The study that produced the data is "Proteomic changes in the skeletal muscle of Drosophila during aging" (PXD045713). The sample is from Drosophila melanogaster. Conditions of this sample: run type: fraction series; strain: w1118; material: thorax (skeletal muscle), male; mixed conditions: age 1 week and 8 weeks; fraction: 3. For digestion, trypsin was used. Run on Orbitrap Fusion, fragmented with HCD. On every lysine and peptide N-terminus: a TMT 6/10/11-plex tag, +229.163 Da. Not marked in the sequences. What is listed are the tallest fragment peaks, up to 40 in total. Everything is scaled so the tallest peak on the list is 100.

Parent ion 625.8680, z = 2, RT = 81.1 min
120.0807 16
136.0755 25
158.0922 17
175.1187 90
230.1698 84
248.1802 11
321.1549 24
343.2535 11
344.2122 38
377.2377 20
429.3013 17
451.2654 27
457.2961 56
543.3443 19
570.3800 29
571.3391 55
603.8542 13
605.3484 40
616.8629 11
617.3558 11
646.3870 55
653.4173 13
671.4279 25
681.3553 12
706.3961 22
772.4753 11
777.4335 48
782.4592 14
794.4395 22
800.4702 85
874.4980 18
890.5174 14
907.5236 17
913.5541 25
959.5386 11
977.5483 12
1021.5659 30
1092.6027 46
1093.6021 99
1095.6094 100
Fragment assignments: 120.0807 = imm(F), 158.0922 = y1-NH3+, 175.1187 = y1+, 230.1698 = intact tag, 377.2377 = b1+, 605.3484 = b3+, 616.8629 = parent-H2O++, 617.3558 = parent-NH3++, 646.3870 = y6+, 706.3961 = b4+, 777.4335 = b5+, 874.4980 = y8+, 890.5174 = b6+, 959.5386 = b7-H2O+, 977.5483 = b7+
Proposed peptides:
1. FLDTAISVR (confident, 99%)
Mods: only the fixed ones
Molecular formula: C54[13C]4H96N13[15N]O16
Explained intensity: 36%
Order not fixed by the main ion series: L2-D3